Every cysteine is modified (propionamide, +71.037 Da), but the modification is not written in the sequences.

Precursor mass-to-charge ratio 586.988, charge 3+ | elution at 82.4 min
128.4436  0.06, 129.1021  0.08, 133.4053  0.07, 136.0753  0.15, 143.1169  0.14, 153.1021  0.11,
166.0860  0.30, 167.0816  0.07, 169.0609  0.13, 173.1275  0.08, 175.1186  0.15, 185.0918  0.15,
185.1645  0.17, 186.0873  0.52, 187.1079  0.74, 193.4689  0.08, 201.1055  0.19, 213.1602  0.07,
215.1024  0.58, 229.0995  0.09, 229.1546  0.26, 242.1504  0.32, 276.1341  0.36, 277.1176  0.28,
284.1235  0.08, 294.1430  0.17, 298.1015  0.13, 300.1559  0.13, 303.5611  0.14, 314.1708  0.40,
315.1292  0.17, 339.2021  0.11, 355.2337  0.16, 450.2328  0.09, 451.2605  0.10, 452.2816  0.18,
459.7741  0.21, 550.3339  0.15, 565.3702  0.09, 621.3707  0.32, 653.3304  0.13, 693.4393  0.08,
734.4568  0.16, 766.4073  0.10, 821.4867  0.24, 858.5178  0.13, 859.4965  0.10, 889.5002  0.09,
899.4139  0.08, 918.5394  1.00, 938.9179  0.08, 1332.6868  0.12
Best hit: DVVLADPMPSLAVYLR
Chance of being right: 99%
Modified residues: none
Formula: C80H131N19O23S
Monoisotopic mass: 1757.9386 Da
Intensity explained: 51%
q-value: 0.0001
Organism: Bos taurus
Stretches of unproven order: D1-V2, A5-M8, V13-L15
Explained peaks:
y1	175.1186
y4	550.3339
y5	621.3707
y6	734.4568
y7	821.4867
y8	918.5394
y8++	459.7741
y12	1332.6868
b2	215.1024
b3	314.1708
a2	187.1079
int(PS-H2O)	167.0816
int(PS)	185.0918
int(VL-CO)	185.1645
int(PM-CO)	201.1055
int(VL)	213.1602
int(PM)	229.0995
int(ADP)	284.1235
int(LAD)	300.1559
imm(Y)	136.0753

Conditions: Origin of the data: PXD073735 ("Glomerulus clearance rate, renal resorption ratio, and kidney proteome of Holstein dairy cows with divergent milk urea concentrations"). Taxonomy: Bos taurus. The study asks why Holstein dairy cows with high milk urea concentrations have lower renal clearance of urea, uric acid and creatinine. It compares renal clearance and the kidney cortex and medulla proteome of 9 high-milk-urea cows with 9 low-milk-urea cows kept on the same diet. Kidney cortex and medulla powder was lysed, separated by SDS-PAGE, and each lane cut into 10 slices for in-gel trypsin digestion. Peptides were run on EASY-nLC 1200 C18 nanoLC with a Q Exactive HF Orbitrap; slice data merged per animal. Recorded for this sample: strain: German Holstein; material: kidney cortex and medulla; medium: total mixed ration, 15% crude protein. Protease used: trypsin. Source instrument: Q Exactive HF.